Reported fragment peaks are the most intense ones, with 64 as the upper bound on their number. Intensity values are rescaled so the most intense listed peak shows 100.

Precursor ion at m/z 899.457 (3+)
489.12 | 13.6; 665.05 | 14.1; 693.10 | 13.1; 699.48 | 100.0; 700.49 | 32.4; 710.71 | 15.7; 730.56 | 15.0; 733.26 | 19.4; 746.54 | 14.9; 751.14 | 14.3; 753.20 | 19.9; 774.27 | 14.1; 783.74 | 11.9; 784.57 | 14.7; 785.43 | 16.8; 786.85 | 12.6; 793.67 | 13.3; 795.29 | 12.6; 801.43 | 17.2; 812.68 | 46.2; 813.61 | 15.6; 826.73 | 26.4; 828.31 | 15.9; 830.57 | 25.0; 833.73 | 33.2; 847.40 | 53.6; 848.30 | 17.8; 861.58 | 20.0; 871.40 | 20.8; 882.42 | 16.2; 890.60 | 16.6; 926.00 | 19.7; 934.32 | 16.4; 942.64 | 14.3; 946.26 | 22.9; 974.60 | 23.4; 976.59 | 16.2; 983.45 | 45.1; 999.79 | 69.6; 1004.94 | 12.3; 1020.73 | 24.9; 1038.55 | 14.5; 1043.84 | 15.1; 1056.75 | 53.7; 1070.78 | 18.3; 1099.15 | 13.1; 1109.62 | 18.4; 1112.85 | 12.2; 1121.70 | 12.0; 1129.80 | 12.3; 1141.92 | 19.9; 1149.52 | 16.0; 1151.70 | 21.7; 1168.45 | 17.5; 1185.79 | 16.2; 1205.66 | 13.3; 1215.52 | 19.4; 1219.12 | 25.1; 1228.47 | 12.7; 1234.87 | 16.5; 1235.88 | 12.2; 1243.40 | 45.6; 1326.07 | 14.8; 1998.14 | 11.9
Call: QLPDYMVPAYFTEVTEIPLTPSGK
How sure: 90%
Modified residues: none | Calculated mass: 2695.3455 Da | Intensity explained: 34% | Bonds covered: 6 of 23 | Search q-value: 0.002 | From protein: Surfactin synthase subunit 1 (srfAA, P27206) | Residues: 927-950 | Taxon: Bacillus subtilis | Residues the ladder does not order: Q1-L2, P3-V7, P8-E13, T15-E16, P18-K24
Assignments:
699.48 → y7
700.49 → y7 13C
730.56 → b6-H2O
751.14 → y14-H2O^2
812.68 → y8
813.61 → y8 13C
828.31 → b14^2
830.57 → b7-NH3
847.40 → b7
848.30 → b7 13C
934.32 → b16-H2O^2
999.79 → b17^2
1141.92 → y11
1228.47 → y22^2
1998.14 → b17

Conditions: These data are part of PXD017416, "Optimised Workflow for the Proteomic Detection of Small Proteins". The analysed material came from Bacillus subtilis subsp. subtilis str. 168. Sample conditions: strain: 168 trp+; material: cells; extract: trypsin digest; method: LTQ Orbitrap Elite, CID. Proteins were subjected to digestion with trypsin. MS2 fragmentation method: CID. Fragment tolerance: 0.5 m/z.